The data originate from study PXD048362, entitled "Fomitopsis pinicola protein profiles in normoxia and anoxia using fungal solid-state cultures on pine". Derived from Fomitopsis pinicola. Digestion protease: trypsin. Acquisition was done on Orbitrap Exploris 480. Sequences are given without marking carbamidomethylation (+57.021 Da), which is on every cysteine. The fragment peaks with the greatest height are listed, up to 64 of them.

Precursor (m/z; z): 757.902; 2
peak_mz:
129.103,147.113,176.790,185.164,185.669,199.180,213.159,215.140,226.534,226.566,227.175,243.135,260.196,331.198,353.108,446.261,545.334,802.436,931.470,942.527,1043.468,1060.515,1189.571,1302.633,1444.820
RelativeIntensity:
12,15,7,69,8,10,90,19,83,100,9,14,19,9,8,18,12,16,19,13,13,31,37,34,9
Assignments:
b2	213.159
a2	185.164
y10	1189.571
y11	1302.633
y9	1060.515
int IE-CO	215.140
y2	260.196
y8	931.470
y4	446.261
y7	802.436
y1	147.113
int IE	243.135
y5	545.334
y1-H2O	129.103
int LI-CO	199.180
int LI	227.175
Assignment: VLIEEEQEVADIK (99%)
Modifications: none | Formula: C66H111N15O25 | Theoretical neutral mass: 1513.7876 Da | Matched intensity: 63% | Cleavages seen: 9 of 12 | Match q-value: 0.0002